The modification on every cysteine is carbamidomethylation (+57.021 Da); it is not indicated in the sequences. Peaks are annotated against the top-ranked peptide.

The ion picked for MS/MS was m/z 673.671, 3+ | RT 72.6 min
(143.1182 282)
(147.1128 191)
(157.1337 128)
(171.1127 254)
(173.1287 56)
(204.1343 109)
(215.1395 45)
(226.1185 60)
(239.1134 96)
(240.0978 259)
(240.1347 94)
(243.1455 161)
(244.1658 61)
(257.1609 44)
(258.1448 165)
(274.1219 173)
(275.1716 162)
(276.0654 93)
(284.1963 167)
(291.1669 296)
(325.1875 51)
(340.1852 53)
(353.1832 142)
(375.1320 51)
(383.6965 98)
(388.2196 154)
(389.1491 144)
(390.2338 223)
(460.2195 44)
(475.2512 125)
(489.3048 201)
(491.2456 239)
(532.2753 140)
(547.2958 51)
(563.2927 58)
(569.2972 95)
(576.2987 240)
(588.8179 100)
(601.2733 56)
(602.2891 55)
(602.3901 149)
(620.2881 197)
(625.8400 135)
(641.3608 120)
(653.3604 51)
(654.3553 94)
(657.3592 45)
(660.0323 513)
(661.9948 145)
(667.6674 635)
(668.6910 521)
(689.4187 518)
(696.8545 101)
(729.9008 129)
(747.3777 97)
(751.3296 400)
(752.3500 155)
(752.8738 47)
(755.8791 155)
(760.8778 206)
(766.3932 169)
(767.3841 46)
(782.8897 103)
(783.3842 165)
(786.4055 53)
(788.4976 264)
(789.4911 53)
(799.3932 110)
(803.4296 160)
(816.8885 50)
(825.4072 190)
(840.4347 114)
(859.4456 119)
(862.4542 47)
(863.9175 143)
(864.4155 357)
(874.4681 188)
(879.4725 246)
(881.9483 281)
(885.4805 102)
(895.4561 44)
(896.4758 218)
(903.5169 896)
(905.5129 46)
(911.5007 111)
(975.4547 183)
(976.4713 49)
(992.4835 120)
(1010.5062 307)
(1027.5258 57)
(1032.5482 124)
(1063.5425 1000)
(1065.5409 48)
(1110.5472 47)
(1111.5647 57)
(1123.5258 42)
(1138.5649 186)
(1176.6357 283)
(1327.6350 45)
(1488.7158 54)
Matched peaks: 147.1128 -> y1 +K; 275.1716 -> y2 +Q; 491.2456 -> y4 +SE; 620.2881 -> y5 +E; 751.3296 -> y6 +M; 864.4155 -> y7 +L; 992.4835 -> y8 +Q; 1123.5258 -> y9 +M; 696.8545 -> y11 2+ +RL; 760.8778 -> y12 2+ +Q; 825.4072 -> y13 2+ +E; 881.9483 -> y14 2+ +L; 1027.5258 -> b8; 257.1609 -> y2-H2O; 258.1448 -> y2-NH3; 975.4547 -> y8-NH3; 816.8885 -> y13-NH3 2+; 239.1134 -> b2-H2O; 240.0978 -> b2-NH3; 353.1832 -> b3-NH3; 766.3932 -> b6-NH3; 383.6965 -> b6-NH3 2+; 879.4725 -> b7-NH3; 1010.5062 -> b8-NH3; 1138.5649 -> b9-NH3; 569.2972 -> b9-H2O 2+; 625.8400 -> b10-H2O 2+; 755.8791 -> b12-H2O 2+; 799.3932 -> b13-H2O 2+; 863.9175 -> b14-H2O 2+; 667.6674 -> parent-H2O 3+
ID: QQLEQRLMQLMESEQK
Certainty: confident
PTMs: none | Formula: C83H143N25O29S2 | Calculated mass: 2017.9925 Da | Backbone bonds with an ion: 12 of 15 | Precursor neutral mass: 2017.991 Da

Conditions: Organism(s): Homo sapiens. Sample conditions: strain: U2OS; treatment: untreated; time: 0 h; extract: His10-SUMO-2 conjugate purification (denaturing). Proteins were proteolysed with trypsin. Fragmentation was done with HCD.